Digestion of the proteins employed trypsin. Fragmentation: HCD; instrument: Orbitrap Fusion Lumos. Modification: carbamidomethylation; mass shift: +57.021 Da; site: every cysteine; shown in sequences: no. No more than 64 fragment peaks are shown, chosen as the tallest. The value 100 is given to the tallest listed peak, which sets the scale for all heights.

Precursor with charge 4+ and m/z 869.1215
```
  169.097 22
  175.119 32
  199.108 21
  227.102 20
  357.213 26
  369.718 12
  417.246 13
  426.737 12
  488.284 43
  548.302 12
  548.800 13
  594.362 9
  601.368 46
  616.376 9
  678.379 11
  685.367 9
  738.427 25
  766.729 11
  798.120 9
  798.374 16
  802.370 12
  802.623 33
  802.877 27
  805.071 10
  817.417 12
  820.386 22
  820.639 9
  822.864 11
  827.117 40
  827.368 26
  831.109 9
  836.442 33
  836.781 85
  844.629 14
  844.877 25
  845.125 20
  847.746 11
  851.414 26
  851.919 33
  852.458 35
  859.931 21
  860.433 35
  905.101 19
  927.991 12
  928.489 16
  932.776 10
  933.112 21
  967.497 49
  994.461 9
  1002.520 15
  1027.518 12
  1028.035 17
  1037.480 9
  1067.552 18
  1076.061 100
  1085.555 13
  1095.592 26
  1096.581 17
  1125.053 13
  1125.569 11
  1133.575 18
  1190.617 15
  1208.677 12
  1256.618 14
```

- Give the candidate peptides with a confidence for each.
  APES[Phospho]DT[Phospho]GDEDQDQERDAVFLKDNHLAIER
Match confidence: 0.99

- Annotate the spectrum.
  1076.061 y18-H2O(2+), 967.497 y8, 601.368 y5, 488.284 y4, 852.458 y7, 175.119 y1, 357.213 LKD internal, 1095.592 y9, 738.427 y6, 844.877 precursor-H3PO4(4+) isotope, 169.097 b2, 845.125 precursor-H3PO4(4+) 2nd isotope, 905.101 y23(3+), 844.629 precursor-H3PO4(4+), 417.246 y3, 548.800 y9(2+) isotope, 548.302 y9(2+), 369.718 y6(2+), 426.737 y7(2+), 1208.677 y10, 678.379 y11(2+), 847.746 y21(3+), 685.367 y17(3+)

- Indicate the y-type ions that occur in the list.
  y1, y3, y4, y5, y6, y7, y8, y9, y10, y11, y17, y21 and y23.

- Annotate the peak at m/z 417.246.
  The m/z 417.246 peak is y3, meaning the last 3 residues (IER), charge 1+.

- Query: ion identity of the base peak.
  The peak at m/z 1076.061 comes from y18-H2O(2+), that is, the last 18 residues (DQERDAVFLKDNHLAIER), charge 2+ after loss of water.